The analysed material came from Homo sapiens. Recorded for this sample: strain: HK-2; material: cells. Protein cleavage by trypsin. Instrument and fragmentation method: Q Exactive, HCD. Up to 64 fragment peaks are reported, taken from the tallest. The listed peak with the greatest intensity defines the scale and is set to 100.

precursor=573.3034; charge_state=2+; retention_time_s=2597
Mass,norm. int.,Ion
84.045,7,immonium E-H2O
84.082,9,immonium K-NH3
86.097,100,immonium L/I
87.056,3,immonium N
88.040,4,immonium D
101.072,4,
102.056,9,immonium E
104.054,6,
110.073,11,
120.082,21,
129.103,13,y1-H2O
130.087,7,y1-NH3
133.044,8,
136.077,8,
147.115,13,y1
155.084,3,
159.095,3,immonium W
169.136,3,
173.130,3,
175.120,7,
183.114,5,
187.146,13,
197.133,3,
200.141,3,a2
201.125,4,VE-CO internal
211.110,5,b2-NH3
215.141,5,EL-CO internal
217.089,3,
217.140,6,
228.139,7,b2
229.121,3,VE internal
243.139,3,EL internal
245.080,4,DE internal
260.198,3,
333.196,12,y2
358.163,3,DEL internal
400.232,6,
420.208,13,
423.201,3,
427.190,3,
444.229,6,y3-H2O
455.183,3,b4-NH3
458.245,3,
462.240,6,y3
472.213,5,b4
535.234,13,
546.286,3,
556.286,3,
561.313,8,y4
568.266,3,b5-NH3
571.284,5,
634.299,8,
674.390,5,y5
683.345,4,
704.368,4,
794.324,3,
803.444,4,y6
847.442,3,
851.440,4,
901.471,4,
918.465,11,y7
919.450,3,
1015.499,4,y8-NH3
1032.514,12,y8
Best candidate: INDELVEWK (very high, 99%)
Chemical formula: C52H80N12O17; Bonds covered: 8 of 8; Protein match: Signal transducer and activator of transcription 1-alpha/beta (STAT1, P42224); Location: 232-240; Protein's organism: Homo sapiens; Observed mass: 1144.592 Da; Specificity: one end was not made by the enzyme; Order not shown by the fragments: none